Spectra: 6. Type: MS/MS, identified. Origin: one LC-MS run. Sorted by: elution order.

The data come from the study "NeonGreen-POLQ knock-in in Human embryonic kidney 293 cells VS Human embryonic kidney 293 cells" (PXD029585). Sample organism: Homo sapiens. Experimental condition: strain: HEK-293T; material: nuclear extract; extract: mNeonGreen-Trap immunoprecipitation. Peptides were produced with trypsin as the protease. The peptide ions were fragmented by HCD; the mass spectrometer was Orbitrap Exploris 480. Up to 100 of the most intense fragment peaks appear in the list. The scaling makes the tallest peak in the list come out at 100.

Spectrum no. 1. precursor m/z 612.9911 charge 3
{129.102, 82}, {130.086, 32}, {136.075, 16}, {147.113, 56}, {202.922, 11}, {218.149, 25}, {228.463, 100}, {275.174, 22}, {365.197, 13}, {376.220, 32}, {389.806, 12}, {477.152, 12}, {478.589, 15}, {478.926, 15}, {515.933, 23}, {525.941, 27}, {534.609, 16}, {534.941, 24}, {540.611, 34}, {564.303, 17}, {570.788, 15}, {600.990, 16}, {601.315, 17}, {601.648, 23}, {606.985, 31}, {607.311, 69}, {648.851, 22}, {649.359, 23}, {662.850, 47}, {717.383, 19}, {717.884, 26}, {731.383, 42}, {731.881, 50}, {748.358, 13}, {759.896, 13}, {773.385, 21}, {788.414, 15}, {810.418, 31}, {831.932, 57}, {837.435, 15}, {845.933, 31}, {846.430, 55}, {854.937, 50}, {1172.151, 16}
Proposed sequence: NGYNLRRHEAIHTGAK
Assignment confidence: probable
Identified fragments: 129.102 y1-H2O | 130.086 y1-NH3 | 136.075 imm Y | 147.113 y1 | 218.149 y2 | 275.174 y3 | 376.220 y4 | 570.788 b9^2 | 606.985 precursor-H2O^3 | 607.311 precursor-NH3^3 | 662.850 b11^2 | 731.383 b12^2 | 731.881 b12^2 isotope | 773.385 b13-NH3^2 | 810.418 b14^2 | 845.933 b15^2 | 846.430 b15^2 isotope

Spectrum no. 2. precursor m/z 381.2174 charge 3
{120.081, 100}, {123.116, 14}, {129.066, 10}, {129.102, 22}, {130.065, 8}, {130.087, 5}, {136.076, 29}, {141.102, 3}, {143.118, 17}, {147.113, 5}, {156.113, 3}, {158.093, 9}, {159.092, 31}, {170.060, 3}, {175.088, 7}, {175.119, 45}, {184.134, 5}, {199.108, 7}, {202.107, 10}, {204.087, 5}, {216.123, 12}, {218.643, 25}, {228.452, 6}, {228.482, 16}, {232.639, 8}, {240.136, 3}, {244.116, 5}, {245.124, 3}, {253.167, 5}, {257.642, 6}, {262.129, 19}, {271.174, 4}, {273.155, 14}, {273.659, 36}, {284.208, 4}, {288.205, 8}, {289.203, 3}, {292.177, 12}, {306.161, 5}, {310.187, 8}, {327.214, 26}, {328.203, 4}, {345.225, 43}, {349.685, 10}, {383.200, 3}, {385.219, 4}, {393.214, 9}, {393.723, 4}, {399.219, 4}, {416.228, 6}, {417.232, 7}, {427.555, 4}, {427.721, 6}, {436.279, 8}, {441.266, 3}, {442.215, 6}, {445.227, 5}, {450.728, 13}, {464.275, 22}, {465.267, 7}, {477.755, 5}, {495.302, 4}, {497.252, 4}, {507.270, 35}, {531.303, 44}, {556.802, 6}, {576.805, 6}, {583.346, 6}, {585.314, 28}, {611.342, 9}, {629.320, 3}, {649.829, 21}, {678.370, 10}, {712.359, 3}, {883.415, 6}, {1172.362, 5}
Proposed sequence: GLRHFWGLR
Assignment confidence: secure
Identified fragments: 120.081 imm F | 143.118 a2 | 158.093 y1-NH3 | 159.092 imm W | 175.119 y1 | 232.639 b4^2 | 257.642 y4-NH3^2 | 271.174 y2-NH3 | 288.205 y2 | 310.187 b3-NH3 | 327.214 b3 | 328.203 y3-NH3 | 345.225 y3 | 399.219 b6^2 | 427.721 b7^2 | 436.279 a4 | 464.275 b4 | 477.755 y7-NH3^2 | 531.303 y4 | 583.346 a5 | 611.342 b5 | 678.370 y5

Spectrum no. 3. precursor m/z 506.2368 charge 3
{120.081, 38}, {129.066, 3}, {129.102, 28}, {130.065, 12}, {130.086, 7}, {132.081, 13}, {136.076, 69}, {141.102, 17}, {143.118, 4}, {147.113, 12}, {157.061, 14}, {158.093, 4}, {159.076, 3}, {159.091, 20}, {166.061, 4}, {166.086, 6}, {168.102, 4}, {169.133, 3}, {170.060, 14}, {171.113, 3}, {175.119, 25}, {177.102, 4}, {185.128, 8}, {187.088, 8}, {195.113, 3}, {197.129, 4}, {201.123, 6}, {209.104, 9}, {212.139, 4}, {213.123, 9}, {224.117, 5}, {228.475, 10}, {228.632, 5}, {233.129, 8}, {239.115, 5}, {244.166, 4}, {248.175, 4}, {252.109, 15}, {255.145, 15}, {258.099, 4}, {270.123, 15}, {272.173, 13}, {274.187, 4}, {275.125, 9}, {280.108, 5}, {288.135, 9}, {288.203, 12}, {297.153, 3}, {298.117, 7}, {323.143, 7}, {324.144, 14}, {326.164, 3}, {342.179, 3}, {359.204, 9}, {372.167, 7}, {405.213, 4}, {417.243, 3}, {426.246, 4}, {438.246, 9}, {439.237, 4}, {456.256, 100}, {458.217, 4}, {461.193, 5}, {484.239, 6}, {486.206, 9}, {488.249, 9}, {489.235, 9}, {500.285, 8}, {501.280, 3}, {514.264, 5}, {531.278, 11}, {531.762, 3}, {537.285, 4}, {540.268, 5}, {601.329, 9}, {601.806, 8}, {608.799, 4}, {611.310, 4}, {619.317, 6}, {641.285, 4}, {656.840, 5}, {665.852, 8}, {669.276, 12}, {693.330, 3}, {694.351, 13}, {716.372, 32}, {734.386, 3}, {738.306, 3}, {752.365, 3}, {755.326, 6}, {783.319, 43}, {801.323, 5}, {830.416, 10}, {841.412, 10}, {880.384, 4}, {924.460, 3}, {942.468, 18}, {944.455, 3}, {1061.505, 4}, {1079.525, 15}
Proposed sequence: EWYAHNPYPSPR
Assignment confidence: secure
Identified fragments: 136.076 imm Y | 158.093 y1-NH3 | 159.091 imm W | 175.119 y1 | 209.104 int(AH) | 228.632 y4^2 | 252.109 int(HN) | 255.145 y2-NH3 | 272.173 y2 | 288.135 a2 | 298.117 b2-H2O | 323.143 int(AHN) | 342.179 y3-NH3 | 359.204 y3 | 372.167 int(YAH) | 438.246 y4-H2O | 456.256 y4 | 484.239 y8^2 | 486.206 int(YAHN) | 619.317 y5 | 669.276 b5-H2O | 716.372 y6 | 783.319 b6-H2O | 801.323 b6 | 830.416 y7 | 880.384 b7-H2O

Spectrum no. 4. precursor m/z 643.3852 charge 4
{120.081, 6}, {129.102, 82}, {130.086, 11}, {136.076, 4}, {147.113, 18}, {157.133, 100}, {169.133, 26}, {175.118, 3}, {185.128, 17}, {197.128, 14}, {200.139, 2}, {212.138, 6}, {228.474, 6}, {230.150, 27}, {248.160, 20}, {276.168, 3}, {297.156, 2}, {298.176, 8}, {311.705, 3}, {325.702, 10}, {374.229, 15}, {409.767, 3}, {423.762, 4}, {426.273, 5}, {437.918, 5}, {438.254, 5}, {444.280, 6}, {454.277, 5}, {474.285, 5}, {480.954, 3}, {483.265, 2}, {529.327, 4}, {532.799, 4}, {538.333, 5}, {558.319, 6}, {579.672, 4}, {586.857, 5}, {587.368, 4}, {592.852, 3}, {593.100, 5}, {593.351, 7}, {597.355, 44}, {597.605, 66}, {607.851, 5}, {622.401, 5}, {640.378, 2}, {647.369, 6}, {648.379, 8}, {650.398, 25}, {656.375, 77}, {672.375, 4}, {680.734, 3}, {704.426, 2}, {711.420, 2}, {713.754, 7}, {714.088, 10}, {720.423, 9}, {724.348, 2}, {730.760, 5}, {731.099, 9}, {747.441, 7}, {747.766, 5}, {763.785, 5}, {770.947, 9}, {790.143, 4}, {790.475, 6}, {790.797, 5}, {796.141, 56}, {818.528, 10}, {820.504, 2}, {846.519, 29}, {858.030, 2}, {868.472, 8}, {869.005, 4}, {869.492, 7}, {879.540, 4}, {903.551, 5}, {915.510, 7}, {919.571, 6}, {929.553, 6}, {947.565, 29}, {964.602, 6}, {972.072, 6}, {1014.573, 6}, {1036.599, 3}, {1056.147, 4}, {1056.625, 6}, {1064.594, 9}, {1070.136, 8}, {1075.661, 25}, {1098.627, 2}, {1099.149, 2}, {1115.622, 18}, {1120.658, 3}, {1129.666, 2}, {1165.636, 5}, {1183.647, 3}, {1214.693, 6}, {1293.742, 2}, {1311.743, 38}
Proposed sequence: AIPVTRPVPVTKPVTVSRPMPVTK
Assignment confidence: secure
Identified fragments: 129.102 y1-H2O | 130.086 y1-NH3 | 147.113 y1 | 157.133 a2 | 169.133 int(PV-CO) | 185.128 b2 | 197.128 int(PV) | 230.150 y2-H2O | 248.160 y2 | 298.176 int(PVT) | 426.273 y4-H2O | 437.918 y12^3 | 438.254 y12^3 isotope | 444.280 y4 | 454.277 int(PVTR) | 558.319 y10^2 | 579.672 y16^3 | 597.355 y22^4 | 597.605 y22^4 isotope | 607.851 y11^2 | 640.378 int(PVTVSR) | 647.369 y12-H2O^2 | 650.398 int(PVTRPV) | 656.375 y12^2 | 672.375 y6 | 711.420 y13-H2O^2 | 720.423 y13^2 | 730.760 y20^3 | 731.099 y20^3 isotope | 763.785 y21^3 | 770.947 y14^2 | 796.141 y22^3 | 869.005 y16^2 | 915.510 y8 | 1014.573 y9 | 1036.599 y19-NH3^2 | 1115.622 y10 | 1214.693 y11 | 1293.742 y12-H2O | 1311.743 y12

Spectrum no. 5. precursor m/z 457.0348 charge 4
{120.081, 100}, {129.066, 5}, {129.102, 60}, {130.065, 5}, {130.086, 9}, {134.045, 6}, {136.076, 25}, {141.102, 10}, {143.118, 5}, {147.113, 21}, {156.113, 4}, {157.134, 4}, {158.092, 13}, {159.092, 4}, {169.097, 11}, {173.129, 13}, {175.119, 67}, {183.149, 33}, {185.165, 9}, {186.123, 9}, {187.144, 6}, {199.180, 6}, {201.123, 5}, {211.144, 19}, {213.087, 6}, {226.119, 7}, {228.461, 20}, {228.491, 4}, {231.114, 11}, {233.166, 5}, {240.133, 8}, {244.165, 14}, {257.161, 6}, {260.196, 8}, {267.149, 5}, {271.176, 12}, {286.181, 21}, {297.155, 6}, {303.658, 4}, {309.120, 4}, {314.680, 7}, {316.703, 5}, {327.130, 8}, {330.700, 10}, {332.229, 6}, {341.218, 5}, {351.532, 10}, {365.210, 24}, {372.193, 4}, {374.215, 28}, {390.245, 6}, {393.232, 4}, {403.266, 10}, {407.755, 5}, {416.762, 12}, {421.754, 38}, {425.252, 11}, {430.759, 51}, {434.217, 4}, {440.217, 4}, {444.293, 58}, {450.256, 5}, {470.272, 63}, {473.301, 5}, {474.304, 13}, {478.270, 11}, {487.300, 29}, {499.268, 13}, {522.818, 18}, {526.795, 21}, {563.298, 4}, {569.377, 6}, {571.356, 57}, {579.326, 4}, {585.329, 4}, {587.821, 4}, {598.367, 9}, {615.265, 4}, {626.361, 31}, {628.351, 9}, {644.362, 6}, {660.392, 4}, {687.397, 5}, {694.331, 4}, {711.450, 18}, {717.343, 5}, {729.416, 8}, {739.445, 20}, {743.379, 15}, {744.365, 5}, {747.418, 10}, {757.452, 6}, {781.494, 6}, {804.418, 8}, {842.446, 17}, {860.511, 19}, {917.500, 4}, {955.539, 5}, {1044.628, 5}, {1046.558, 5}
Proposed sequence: RVHGPLSLLAPLPAAGKK
Assignment confidence: secure
Identified fragments: 120.081 b2-NH3^2 | 129.102 y1-H2O | 130.086 y1-NH3 | 147.113 y1 | 240.133 int(PAA) | 257.161 int(AGK) | 286.181 y6^2 | 297.155 int(PAAG) | 330.700 b6^2 | 332.229 y3 | 365.210 b7-H2O^2 | 374.215 b7^2 | 393.232 b3 | 403.266 y4 | 421.754 b8-H2O^2 | 425.252 int(PAAGK) | 430.759 b8^2 | 450.256 b4 | 474.304 y5 | 487.300 b9^2 | 522.818 b10^2 | 571.356 y6 | 660.392 b6 | 729.416 b7-H2O | 747.418 b7 | 781.494 y8 | 860.511 b8 | 1044.628 b10

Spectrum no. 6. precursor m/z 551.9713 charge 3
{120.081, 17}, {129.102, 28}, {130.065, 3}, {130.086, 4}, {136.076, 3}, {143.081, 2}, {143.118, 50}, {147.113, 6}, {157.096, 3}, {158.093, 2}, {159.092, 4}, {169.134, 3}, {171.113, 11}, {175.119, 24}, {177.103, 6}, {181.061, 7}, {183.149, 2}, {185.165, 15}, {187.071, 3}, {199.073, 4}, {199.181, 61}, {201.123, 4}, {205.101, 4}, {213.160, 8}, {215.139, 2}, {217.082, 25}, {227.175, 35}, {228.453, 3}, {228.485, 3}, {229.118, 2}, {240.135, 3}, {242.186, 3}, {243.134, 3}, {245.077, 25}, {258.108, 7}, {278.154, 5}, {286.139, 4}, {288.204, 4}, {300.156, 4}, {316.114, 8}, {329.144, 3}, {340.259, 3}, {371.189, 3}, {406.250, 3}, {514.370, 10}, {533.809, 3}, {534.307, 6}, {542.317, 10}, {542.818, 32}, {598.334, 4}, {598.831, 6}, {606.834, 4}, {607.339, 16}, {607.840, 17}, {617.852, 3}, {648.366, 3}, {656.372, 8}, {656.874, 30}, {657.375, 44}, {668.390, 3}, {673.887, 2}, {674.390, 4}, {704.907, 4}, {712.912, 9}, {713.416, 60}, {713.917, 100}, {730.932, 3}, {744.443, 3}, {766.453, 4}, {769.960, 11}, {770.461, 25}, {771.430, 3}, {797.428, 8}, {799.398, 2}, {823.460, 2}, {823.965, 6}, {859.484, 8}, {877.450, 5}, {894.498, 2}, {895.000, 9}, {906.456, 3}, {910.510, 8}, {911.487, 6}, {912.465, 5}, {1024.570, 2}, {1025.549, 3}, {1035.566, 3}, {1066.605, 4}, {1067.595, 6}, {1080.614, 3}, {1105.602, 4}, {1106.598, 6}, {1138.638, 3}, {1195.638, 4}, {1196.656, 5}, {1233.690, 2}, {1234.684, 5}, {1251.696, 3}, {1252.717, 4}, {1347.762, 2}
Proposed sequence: ILTMDGLIEDIKHR
Assignment confidence: secure
Identified fragments: 158.093 y1-NH3 | 175.119 y1 | 199.181 a2 | 227.175 b2 | 598.334 y10^2 | 598.831 y10^2 isotope | 668.390 y5 | 797.428 y6 | 910.510 y7 | 1080.614 y9 | 1195.638 y10